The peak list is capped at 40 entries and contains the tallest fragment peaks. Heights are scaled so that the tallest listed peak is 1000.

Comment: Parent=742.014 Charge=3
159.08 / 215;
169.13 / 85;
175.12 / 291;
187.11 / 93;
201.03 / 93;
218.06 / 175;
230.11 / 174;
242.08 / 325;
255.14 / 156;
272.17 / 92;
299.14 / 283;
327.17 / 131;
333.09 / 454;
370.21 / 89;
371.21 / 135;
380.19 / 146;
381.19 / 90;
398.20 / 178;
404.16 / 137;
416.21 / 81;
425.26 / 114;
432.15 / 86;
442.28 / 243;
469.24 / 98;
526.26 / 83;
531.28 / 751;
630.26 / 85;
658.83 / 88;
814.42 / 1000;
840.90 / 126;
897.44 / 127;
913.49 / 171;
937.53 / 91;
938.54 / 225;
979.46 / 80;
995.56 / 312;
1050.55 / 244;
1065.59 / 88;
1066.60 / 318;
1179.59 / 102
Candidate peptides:
1. GC(+57.02)DVITFDHEHVPYEHLR | 99%
Mods: carbamidomethylation on C2
Calculated monoisotopic mass: 2223.0167 Da
Share of listed intensity explained: 38%
Backbone bonds with an ion: 10 of 17
Protein: N5-carboxyaminoimidazole ribonucleotide synthase (purK, A0ABY6IHK2)
Location: 57-74
Assignments:
- y1, 175.12
- b2, 218.06
- b3, 333.09
- int(EHL), 380.19
- a4, 404.16
- y3, 425.26
- b4, 432.15
- y10²⁺, 658.83
- y6, 814.42
- y7, 913.49
- y8, 1050.55
- y9, 1179.59

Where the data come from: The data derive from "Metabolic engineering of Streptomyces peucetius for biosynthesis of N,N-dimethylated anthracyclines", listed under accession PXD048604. Sample source (organism): Streptomyces peucetius subsp. caesius. The industrial Streptomyces peucetius strain G001 was engineered with aclarubicin and rhodomycin pathway genes and a dnrS deletion to produce N,N-dimethylated anthracyclines. Label-free quantitative proteomics of the engineered strain MAG304, grown in E1 medium and harvested after 2, 3 or 4 days, was used to check whether the P450 DoxA is abundant enough. Cleaved with trypsin. Which instrument and fragmentation? Q Exactive HF and HCD.